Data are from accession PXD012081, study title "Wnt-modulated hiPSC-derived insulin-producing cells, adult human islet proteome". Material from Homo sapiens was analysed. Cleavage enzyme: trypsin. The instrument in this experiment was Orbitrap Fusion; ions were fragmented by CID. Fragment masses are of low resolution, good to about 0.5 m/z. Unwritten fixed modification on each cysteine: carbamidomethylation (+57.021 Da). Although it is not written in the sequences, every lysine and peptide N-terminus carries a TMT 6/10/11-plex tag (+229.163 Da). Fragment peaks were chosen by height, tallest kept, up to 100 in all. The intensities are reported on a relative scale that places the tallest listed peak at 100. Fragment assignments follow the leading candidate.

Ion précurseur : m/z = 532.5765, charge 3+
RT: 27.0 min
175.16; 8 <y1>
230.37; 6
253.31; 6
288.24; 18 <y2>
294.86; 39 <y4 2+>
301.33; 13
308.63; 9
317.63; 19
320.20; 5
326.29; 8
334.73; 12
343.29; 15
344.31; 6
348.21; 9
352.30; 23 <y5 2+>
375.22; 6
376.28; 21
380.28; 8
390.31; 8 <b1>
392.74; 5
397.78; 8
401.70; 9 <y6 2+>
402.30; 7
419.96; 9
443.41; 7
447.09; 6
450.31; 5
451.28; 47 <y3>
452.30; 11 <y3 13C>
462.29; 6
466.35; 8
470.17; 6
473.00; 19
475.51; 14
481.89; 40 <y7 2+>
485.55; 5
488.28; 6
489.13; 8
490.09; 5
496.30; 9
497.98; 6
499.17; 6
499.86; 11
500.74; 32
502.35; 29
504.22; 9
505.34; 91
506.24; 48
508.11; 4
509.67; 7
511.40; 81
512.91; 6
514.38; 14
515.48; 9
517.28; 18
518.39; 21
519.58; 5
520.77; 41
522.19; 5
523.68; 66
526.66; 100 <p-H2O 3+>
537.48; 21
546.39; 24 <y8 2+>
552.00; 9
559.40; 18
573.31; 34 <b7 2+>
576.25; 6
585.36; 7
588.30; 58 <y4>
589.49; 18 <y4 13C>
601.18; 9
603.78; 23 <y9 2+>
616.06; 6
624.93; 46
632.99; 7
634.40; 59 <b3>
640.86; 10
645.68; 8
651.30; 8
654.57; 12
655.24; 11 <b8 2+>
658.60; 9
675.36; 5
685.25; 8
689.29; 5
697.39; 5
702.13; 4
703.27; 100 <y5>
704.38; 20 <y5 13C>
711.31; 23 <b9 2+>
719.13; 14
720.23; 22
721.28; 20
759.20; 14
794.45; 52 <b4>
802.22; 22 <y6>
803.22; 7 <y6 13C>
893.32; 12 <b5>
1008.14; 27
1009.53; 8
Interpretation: CDECVDHYLR
Conf.: high
Mods: only the fixed ones | Elemental formula: C63[13C]4H103N18[15N]O22S2 | Calculated mass: 1594.7071 Da | Precursor mass error: +0.4 ppm | Matched intensity: 41% | Backbone bonds with an ion: 9 of 9 | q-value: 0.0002 | Source protein: Rho GTPase-activating protein 5 (ARHGAP5, Q13017) | Location: 201-210 | Observed mass: 1594.708 Da